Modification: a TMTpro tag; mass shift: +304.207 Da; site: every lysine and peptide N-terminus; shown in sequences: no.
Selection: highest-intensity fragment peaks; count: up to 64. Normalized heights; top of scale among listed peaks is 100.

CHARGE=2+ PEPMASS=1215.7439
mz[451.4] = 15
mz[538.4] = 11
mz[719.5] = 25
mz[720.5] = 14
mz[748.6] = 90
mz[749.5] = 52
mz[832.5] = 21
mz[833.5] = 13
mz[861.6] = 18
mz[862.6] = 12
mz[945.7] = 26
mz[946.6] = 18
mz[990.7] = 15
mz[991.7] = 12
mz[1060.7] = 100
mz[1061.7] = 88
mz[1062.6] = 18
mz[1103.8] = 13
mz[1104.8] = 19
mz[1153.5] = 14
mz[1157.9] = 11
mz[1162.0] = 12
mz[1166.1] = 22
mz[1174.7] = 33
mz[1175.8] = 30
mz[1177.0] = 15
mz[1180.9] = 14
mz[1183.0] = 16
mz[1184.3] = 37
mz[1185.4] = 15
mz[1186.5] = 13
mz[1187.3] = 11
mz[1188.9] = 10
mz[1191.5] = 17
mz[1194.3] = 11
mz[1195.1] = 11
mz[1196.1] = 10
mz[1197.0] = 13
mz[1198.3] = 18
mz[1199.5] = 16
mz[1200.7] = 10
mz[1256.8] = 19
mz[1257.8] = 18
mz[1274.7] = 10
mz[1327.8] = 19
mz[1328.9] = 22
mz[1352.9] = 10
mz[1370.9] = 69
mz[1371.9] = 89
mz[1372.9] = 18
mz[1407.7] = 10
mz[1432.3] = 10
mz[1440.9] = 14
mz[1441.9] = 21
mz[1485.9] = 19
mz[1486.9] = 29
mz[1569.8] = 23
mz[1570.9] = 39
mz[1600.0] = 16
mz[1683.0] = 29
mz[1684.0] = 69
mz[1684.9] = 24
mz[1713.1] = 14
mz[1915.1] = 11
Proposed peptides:
1. LVSDIIDPVALEIPLSK | fairly confident
Modifications: only the fixed ones
Chemical formula: C100[13C]14H194N20[15N]4O32
Monoisotopic mass: 2429.4642 Da
Cleavages seen: 11 of 16
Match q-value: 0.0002
Peak annotations:
451.4	y1
538.4	y2
748.6	y4
861.6	y5
990.7	y6
1103.8	y7
1174.7	y8
1370.9	y10
1485.9	y11
719.5	b4
832.5	b5
945.7	b6
1060.7	b7
1327.8	b10
1440.9	b11
1569.8	b12
1683.0	b13
1352.9	y10-H2O
1256.8	b9 or y9-NH3
720.5	b4 isotope
749.5	y4 isotope
833.5	b5 isotope
862.6	y5 isotope
946.6	b6 isotope
991.7	y6 isotope
1175.8	y8 isotope

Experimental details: Source species: Homo sapiens. Recorded for this sample: strain: HEK293T; material: cultured cells; extract: AHA-labelled newly synthesized proteins, streptavidin enrichment. The protease here was trypsin. MS/MS on Orbitrap Fusion Lumos, fragmentation by CID. MS2 resolution: low (0.5 m/z tolerance).